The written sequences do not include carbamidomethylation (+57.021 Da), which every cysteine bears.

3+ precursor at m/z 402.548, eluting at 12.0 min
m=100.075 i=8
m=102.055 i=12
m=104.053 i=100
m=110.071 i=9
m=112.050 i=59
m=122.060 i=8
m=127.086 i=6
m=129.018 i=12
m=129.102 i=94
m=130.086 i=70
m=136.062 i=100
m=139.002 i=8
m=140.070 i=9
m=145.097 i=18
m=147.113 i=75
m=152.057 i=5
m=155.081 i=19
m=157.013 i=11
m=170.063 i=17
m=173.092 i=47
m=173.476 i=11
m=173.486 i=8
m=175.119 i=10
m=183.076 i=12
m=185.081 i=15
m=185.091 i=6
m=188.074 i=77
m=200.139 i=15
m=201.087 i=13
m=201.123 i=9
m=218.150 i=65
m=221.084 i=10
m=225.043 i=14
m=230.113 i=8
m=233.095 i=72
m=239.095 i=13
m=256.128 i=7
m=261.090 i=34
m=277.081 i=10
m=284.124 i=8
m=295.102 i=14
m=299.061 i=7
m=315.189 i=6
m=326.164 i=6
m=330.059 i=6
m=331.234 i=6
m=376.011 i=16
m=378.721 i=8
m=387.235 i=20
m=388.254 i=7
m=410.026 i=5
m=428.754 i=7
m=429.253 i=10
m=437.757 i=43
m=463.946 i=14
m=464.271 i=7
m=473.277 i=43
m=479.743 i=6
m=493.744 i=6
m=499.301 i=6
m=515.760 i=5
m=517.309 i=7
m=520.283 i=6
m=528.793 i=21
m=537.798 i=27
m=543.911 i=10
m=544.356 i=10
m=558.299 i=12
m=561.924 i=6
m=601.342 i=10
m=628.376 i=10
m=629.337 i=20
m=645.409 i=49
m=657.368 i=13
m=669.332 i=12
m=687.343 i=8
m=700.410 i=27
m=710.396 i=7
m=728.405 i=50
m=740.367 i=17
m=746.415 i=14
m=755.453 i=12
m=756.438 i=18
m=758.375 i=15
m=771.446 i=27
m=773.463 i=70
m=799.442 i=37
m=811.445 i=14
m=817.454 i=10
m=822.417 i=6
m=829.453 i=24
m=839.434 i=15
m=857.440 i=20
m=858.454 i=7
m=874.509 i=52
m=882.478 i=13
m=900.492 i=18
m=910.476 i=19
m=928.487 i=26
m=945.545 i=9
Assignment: MEATQTRAVAK
Match confidence: 99%
Not ruled out: -
Mods: none | Chemical formula: C49H88N16O17S | Calculated monoisotopic mass: 1204.6234 Da | Bond coverage: 9 of 10 | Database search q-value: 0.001 | Protein: Large ribosomal subunit protein uL22 (rplV, T0D2Q6) | Position in protein: 1-11 | Measured neutral mass: 1204.622 Da
Assigned peaks: 102.06 [immonium E], 104.05 [immonium M], 129.10 [y1-H2O], 130.09 [y1-NH3], 145.10 [internal-AT-CO], 147.11 [y1], 155.08 [internal-AT-H2O], 173.09 [internal-AT], 183.08 [internal-EA-H2O], 200.14 [y2-H2O], 201.09 [internal-EA], 201.12 [y2-NH3], 218.15 [y2], 230.11 [internal-TQ], 233.10 [a2], 261.09 [b2], 378.72 [y7-NH3++], 387.24 [y7++], 388.25 [y4], 428.75 [y8-H2O++], 437.76 [y8++], 464.27 [y9-H2O++], 473.28 [y9++], 528.79 [y10-H2O++], 537.80 [y10++], 544.36 [y5], 628.38 [y6-NH3], 645.41 [y6], 755.45 [y7-H2O], 756.44 [y7-NH3], 773.46 [y7], 874.51 [y8], 945.55 [y9]

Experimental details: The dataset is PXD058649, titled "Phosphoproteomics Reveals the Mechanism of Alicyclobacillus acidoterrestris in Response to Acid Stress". Species: Alicyclobacillus acidoterrestris. Conditions of this sample: material: cells; medium: AAM medium. Digest: trypsin. These are HCD spectra acquired on Q Exactive HF.